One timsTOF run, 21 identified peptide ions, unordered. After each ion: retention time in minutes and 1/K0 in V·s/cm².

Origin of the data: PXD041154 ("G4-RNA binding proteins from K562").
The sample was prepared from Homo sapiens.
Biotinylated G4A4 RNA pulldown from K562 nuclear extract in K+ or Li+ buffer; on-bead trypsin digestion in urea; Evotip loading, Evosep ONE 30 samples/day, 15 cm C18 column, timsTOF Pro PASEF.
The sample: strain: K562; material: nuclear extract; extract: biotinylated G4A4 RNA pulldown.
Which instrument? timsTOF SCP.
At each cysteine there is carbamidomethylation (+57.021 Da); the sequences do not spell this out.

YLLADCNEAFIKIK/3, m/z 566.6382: 29.6 min, 1/K0 0.849
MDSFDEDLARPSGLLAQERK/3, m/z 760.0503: 27.0 min, 1/K0 1.003
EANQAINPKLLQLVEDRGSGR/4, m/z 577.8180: 29.2 min, 1/K0 0.854
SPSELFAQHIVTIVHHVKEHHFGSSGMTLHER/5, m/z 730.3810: 30.4 min, 1/K0 0.945
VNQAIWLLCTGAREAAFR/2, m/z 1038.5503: 36.4 min, 1/K0 1.264
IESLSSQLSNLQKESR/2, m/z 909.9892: 26.0 min, 1/K0 1.116
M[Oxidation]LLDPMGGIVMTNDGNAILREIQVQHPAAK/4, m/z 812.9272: 39.3 min, 1/K0 1.052
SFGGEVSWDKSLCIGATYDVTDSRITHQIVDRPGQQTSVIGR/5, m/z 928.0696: 31.7 min, 1/K0 1.064
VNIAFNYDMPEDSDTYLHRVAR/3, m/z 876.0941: 29.5 min, 1/K0 0.974
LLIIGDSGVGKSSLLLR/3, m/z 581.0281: 32.3 min, 1/K0 0.870
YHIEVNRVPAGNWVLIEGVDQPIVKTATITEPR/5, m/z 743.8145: 33.7 min, 1/K0 1.001
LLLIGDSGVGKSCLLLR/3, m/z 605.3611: 33.4 min, 1/K0 0.888
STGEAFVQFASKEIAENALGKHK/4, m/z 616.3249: 34.1 min, 1/K0 0.822
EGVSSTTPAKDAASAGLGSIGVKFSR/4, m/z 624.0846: 26.1 min, 1/K0 0.924
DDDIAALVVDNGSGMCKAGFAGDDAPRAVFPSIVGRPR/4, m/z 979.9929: 35.6 min, 1/K0 1.169
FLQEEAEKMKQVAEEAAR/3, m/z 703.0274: 29.5 min, 1/K0 0.945
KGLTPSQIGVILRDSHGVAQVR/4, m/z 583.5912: 26.6 min, 1/K0 0.883
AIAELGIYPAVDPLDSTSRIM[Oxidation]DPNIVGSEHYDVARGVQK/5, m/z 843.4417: 32.5 min, 1/K0 1.055
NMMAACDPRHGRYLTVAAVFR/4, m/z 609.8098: 26.5 min, 1/K0 0.901
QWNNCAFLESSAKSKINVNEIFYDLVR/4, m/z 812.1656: 42.2 min, 1/K0 0.972
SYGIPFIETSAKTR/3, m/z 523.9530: 27.9 min, 1/K0 0.822